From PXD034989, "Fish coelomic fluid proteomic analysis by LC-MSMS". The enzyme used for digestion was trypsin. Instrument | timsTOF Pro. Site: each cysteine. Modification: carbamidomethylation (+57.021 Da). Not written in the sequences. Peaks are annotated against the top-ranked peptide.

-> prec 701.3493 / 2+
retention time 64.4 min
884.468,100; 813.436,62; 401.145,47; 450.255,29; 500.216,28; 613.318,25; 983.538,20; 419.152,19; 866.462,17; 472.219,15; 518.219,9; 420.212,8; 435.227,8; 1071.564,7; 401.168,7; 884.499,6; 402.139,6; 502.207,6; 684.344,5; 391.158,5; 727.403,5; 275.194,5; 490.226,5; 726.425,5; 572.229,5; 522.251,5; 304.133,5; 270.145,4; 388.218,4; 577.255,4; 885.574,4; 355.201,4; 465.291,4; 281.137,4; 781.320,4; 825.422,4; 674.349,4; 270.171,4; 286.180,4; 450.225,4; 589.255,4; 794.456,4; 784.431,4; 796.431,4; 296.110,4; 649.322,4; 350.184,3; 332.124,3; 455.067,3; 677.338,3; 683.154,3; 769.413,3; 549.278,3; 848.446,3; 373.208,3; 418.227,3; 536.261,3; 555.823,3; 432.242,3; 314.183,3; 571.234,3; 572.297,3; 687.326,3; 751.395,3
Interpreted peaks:
y4	450.255
y5	613.318
y7	813.436
y8	884.468
y9	983.538
b3	332.124
b4	419.152
b5	518.219
b6	589.255
y4-H2O	432.242
y8-H2O	866.462
b4-H2O	401.145
b5-H2O	500.216
b6-NH3	572.229
a3	304.133
a4	391.158
a5	490.226
First choice: [Gln->pyro-Glu]-QGYSVASIYTTTK
Probability: 99%
Modifications: cyclisation to pyroglutamate on the N-terminus
Monoisotopic mass: 1400.6824 Da
Bonds covered: 6 of 12
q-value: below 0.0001